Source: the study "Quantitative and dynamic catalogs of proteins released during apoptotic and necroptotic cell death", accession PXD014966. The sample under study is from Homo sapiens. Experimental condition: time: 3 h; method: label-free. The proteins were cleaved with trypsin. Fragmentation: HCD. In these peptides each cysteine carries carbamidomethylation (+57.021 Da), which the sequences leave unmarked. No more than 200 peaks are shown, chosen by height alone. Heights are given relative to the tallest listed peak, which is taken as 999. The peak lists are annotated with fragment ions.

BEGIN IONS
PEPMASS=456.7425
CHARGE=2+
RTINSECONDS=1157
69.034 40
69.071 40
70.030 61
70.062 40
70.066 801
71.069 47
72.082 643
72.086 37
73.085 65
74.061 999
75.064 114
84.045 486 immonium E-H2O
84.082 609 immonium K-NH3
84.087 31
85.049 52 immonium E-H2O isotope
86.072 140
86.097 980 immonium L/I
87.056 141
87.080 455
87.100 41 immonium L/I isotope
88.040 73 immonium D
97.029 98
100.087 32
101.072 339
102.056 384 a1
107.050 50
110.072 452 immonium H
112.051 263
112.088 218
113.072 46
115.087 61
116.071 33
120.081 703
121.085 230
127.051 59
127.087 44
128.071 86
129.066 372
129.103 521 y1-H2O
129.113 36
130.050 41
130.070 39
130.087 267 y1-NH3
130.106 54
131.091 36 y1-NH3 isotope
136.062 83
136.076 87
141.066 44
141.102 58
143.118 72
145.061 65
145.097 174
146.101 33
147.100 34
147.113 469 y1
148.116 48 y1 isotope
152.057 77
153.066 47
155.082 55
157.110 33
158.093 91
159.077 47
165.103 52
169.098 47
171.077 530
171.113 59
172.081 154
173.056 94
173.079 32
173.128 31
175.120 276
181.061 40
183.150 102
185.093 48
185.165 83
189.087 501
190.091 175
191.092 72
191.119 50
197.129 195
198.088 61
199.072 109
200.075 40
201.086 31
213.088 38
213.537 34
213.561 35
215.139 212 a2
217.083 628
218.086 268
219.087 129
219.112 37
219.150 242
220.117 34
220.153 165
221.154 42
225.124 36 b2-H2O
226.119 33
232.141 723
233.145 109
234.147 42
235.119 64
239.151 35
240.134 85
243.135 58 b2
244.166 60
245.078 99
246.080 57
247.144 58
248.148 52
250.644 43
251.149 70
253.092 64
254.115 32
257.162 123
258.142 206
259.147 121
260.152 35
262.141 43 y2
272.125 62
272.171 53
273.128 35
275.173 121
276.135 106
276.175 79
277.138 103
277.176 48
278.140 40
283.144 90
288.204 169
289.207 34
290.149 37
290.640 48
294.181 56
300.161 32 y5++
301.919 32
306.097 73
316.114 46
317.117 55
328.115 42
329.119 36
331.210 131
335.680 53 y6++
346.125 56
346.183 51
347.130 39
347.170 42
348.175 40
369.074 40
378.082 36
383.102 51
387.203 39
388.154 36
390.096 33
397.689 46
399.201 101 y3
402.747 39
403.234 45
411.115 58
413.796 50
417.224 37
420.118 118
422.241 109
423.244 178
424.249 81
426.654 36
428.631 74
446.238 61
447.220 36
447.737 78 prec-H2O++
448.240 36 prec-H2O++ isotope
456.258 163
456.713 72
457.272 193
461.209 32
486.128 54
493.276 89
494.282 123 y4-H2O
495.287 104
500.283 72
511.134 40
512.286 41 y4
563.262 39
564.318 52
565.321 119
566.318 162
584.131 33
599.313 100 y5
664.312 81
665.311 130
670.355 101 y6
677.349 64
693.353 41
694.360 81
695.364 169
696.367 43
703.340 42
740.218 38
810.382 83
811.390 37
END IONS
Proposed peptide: ELASLHDK (90%)
Calculated mass: 911.4712 Da
Mass error: -0.9 ppm
Share of listed intensity explained: 22%
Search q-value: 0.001
Protein: Syntaxin-16 (STX16, O14662)
Residues: 98-105
Species: Homo sapiens
Likely also present: TDEAAFQK [z=2] - b2 217.083, y2 275.173, b3 346.125, y3 422.241, y4 493.276, y5 564.318